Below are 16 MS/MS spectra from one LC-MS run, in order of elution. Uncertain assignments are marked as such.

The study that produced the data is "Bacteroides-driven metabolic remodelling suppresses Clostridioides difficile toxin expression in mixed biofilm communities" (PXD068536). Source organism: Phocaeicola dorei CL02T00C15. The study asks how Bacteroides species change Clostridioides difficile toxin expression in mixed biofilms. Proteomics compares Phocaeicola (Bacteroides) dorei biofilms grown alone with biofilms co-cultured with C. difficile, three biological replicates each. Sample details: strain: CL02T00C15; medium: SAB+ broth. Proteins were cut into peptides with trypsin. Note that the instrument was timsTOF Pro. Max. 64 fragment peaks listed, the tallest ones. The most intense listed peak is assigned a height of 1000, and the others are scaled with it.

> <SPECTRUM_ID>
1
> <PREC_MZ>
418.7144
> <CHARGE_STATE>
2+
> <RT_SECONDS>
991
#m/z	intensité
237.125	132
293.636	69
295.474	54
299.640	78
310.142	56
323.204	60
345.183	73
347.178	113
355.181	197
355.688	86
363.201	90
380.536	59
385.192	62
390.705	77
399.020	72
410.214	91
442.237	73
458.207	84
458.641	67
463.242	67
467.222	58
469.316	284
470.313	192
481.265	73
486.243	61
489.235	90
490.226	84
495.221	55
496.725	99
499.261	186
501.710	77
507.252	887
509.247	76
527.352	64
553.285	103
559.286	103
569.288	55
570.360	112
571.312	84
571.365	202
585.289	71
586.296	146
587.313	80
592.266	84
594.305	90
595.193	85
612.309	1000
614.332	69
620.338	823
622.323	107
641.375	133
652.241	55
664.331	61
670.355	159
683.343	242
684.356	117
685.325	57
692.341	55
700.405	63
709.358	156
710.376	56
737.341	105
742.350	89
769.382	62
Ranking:
  SEISGSTR | 40%
Precursor neutral mass: 835.414 Da
Labelled peaks: y5+ 507.25 | y6+ 620.34 | y3+ 363.20 | y5-H2O+ 489.24 | y5-NH3+ 490.23 | y3-H2O+ 345.18

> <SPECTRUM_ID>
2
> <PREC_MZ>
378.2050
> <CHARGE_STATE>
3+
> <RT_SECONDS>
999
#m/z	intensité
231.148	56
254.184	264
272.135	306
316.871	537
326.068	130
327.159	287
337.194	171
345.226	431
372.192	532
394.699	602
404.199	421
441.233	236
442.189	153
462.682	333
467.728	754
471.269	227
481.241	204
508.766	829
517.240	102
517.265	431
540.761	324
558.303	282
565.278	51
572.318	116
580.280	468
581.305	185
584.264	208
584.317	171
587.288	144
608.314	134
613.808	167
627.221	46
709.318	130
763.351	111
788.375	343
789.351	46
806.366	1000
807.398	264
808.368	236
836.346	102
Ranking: no reliable match
Precursor neutral mass: 1131.593 Da

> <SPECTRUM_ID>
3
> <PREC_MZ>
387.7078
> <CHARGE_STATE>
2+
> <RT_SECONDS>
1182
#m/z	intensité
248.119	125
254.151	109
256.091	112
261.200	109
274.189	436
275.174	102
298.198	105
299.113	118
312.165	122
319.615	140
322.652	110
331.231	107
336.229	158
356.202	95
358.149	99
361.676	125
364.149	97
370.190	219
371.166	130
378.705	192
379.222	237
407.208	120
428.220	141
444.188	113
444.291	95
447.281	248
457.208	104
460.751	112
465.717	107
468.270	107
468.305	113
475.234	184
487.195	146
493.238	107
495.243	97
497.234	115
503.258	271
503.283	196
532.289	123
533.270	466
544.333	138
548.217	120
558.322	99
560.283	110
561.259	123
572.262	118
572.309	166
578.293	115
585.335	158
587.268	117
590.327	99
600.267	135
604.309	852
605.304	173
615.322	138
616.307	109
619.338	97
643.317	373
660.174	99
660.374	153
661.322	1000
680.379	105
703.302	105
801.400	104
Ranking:
  LGTNDVR | 80%
Precursor neutral mass: 773.401 Da
Labelled peaks: y6+ 661.32 | y5+ 604.31 | y2+ 274.19 | y6-H2O+ 643.32 | y4+ 503.26 | p-H2O++ 378.71 | y5-NH3+ 587.27 | y6-NH3++ 322.65 | b3-H2O+ 254.15

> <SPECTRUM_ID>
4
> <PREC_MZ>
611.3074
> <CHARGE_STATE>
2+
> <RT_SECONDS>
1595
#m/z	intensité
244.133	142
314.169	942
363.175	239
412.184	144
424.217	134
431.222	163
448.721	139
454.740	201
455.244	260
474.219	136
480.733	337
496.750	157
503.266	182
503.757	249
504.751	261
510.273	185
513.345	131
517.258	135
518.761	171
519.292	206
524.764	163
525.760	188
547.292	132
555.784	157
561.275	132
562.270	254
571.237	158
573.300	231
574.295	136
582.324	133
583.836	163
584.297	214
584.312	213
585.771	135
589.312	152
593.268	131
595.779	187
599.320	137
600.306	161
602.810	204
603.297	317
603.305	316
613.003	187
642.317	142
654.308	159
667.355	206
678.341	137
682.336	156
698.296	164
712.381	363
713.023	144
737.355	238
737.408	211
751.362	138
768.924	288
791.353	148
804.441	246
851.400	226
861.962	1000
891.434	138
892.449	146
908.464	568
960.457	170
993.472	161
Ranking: no peptide assigned
Precursor neutral mass: 1220.600 Da

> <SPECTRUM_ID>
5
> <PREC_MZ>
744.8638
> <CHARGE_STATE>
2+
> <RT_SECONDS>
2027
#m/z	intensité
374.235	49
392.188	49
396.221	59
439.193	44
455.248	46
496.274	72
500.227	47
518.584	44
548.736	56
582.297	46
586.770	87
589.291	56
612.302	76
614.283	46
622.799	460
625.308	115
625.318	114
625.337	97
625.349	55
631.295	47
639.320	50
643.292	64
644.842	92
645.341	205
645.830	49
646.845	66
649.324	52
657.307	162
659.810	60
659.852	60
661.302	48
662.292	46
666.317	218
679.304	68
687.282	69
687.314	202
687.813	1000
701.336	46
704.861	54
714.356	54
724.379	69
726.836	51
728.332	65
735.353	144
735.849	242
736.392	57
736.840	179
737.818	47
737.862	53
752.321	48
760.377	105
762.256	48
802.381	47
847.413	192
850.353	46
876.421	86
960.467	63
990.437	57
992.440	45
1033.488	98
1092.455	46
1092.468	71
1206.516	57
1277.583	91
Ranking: unidentified
Precursor neutral mass: 1487.713 Da
Some peaks fit a peptide that may have been co-isolated: IPANTDSYEFTTK, 2+, precursor 743.86. Ions: b4+ 396.22 | y4+ 496.27 | b6+ 612.30 | y5+ 625.32 | y8+ 990.44

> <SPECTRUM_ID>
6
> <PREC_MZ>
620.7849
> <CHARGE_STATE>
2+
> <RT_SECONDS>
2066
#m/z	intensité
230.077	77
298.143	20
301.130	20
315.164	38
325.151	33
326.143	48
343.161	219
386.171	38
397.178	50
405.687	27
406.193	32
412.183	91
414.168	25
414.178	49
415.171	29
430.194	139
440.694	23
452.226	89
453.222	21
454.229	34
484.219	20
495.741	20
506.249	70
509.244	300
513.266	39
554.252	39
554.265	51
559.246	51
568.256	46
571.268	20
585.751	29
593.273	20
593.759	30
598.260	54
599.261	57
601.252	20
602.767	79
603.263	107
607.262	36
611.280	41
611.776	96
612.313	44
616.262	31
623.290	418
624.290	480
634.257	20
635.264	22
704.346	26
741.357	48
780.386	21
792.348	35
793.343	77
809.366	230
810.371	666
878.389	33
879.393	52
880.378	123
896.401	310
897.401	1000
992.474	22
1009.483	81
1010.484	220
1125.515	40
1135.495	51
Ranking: unidentified
Precursor neutral mass: 1239.555 Da

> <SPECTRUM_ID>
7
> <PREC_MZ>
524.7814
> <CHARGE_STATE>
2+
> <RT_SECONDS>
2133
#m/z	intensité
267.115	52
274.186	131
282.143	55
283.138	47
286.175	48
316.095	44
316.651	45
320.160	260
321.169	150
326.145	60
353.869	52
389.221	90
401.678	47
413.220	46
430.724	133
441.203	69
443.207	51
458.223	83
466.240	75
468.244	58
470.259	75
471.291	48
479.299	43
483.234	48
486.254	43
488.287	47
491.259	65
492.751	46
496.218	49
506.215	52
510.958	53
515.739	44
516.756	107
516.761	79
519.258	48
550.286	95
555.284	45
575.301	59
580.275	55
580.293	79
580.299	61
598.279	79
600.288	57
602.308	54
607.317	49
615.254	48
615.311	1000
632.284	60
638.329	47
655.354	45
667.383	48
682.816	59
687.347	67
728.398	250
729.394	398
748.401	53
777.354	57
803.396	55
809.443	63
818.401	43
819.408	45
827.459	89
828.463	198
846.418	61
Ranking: unidentified
Precursor neutral mass: 1047.548 Da

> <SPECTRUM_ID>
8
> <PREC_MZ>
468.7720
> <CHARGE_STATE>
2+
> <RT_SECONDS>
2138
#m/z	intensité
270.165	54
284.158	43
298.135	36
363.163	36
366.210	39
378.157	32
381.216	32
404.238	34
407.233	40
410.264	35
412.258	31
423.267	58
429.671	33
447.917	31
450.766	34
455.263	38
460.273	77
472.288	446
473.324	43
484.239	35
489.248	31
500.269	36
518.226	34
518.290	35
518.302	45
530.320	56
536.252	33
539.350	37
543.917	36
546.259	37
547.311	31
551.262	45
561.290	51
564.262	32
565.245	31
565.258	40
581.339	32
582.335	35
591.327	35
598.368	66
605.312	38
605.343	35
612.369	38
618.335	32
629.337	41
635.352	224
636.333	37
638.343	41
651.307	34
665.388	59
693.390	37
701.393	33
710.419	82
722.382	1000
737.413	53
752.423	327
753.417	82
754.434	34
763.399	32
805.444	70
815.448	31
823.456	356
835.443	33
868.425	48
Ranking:
  IASELYLK | 70%
Precursor neutral mass: 935.529 Da
Labelled peaks: y7+ 823.46 | y6+ 752.42 | y7-H2O+ 805.44 | y5+ 665.39 | y3+ 423.27

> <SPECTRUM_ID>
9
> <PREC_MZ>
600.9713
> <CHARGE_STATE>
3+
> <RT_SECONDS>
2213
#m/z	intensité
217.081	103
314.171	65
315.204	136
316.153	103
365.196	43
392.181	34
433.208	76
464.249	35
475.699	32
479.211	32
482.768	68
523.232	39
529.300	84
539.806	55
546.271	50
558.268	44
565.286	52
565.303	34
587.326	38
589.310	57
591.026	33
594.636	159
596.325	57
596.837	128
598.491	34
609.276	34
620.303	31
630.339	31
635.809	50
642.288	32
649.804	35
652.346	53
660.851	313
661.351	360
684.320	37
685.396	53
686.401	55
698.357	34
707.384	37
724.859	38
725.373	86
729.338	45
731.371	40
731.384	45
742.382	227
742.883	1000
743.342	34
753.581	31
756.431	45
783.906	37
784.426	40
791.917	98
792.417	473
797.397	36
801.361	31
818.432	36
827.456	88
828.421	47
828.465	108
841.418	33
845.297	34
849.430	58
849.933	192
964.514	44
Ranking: no confident match
Precursor neutral mass: 1799.892 Da

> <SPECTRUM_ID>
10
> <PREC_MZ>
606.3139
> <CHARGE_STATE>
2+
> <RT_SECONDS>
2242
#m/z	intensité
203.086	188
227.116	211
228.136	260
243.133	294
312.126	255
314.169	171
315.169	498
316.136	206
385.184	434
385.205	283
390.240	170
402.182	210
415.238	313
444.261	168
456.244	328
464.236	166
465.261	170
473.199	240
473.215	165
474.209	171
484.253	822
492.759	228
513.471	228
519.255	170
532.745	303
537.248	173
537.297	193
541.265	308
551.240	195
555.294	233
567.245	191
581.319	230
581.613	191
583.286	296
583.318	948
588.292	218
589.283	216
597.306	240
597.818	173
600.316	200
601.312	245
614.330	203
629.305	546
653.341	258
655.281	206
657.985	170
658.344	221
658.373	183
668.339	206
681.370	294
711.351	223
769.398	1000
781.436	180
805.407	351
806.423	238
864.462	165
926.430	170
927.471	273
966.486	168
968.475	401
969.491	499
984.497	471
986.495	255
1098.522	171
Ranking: no confident match
Precursor neutral mass: 1210.613 Da

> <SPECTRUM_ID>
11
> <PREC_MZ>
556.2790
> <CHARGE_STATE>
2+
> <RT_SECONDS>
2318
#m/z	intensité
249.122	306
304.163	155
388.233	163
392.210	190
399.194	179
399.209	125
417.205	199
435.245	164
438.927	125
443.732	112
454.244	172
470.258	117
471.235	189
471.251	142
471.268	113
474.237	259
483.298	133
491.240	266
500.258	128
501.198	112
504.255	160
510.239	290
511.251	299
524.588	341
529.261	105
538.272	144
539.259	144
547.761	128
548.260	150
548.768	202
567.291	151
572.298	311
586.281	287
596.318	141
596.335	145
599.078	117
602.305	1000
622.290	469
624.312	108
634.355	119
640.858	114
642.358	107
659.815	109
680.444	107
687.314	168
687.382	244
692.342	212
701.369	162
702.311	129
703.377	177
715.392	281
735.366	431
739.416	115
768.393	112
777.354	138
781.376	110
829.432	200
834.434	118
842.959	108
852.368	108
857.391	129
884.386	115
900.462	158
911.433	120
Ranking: no reliable match
Precursor neutral mass: 1110.543 Da

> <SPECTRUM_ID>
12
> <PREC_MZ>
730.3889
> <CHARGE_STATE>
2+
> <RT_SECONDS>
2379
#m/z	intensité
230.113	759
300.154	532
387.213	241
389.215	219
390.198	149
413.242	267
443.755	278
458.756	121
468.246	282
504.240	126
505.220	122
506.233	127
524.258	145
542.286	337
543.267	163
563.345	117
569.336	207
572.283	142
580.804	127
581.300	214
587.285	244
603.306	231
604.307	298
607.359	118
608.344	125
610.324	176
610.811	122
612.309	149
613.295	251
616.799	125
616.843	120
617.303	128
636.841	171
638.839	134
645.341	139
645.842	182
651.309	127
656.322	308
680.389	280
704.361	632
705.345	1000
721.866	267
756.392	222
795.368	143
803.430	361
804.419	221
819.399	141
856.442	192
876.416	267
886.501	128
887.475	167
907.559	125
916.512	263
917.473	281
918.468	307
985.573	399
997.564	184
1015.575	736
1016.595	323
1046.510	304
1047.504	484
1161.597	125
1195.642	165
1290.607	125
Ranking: no reliable match
Precursor neutral mass: 1458.763 Da
Some peaks fit a peptide that may have been co-isolated: DALLENVTVDANGK, 2+, precursor 729.88. Ions: b3+ 300.15 | y4+ 389.22 | b4+ 413.24 | y5+ 504.24 | y6+ 603.31 | b6+ 656.32 | y7+ 704.36 | y8+ 803.43 | b8+ 856.44 | y9+ 917.47 | y10+ 1046.51

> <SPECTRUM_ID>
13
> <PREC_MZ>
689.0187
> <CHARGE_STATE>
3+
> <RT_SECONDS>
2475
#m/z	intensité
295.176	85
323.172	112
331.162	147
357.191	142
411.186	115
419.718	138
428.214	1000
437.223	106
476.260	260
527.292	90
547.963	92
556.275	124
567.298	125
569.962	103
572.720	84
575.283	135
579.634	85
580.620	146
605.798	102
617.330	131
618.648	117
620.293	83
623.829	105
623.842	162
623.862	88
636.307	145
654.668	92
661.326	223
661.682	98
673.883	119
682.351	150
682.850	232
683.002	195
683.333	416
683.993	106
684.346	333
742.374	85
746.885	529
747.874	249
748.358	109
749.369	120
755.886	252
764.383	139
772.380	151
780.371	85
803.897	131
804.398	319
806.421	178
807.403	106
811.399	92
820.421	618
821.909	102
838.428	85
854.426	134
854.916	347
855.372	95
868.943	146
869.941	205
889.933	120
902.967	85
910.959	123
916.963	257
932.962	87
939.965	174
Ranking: unknown
Precursor neutral mass: 2064.034 Da

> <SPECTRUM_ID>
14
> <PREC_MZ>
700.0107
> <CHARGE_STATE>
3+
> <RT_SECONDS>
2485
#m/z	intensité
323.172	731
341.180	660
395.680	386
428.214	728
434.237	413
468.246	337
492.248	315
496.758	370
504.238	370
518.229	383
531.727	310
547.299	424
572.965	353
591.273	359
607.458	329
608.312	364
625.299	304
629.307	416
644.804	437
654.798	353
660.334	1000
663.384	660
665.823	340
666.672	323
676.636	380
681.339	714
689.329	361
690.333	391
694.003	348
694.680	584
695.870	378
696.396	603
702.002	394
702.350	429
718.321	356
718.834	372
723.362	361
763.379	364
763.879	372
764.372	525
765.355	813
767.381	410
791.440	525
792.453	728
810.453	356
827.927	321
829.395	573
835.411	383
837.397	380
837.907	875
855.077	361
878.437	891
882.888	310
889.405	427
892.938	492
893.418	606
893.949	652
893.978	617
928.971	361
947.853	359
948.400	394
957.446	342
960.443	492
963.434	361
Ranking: no peptide assigned
Precursor neutral mass: 2097.010 Da
Some peaks fit a peptide that may have been co-isolated: AIEPALTNPETANDPETWK, 3+, precursor 699.68. Ions: y3+ 434.24 | y5+ 660.33 | b7+ 696.40 | y7+ 889.41 | y8+ 960.44

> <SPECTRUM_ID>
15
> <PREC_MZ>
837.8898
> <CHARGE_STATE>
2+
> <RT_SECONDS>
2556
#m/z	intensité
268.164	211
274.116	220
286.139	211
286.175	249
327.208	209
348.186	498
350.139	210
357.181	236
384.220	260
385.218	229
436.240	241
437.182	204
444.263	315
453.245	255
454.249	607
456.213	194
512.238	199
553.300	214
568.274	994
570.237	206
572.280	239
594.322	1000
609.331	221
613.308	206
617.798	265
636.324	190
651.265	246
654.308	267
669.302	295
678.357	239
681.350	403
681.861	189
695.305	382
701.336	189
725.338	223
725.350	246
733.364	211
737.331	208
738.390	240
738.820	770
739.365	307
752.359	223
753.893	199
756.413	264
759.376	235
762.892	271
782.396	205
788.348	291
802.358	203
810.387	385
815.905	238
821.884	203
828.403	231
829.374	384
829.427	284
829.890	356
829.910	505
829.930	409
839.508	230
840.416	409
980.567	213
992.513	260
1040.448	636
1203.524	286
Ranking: none found
Precursor neutral mass: 1673.765 Da

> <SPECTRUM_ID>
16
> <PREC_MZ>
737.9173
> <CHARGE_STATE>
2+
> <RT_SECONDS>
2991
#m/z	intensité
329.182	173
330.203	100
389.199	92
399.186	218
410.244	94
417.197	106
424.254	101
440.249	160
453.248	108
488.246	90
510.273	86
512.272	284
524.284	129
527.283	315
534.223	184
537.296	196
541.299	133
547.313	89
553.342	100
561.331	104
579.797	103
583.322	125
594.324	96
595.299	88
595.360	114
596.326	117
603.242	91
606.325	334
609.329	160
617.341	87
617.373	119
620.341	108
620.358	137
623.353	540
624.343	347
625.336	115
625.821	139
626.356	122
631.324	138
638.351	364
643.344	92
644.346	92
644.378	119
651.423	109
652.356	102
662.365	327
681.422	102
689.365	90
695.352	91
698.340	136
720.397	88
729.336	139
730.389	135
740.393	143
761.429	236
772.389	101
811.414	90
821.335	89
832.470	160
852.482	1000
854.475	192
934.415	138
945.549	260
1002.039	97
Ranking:
  DSITIIAVPVYAGR | 90%
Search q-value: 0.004
Precursor neutral mass: 1473.820 Da
Order taken from the database: D1-T4, P9-R14
Labelled peaks: y6+ 662.37 | b5-H2O+ 512.27 | y9+ 945.55 | y7+ 761.43 | b4-H2O+ 399.19 | y8+ 832.47 | b4+ 417.20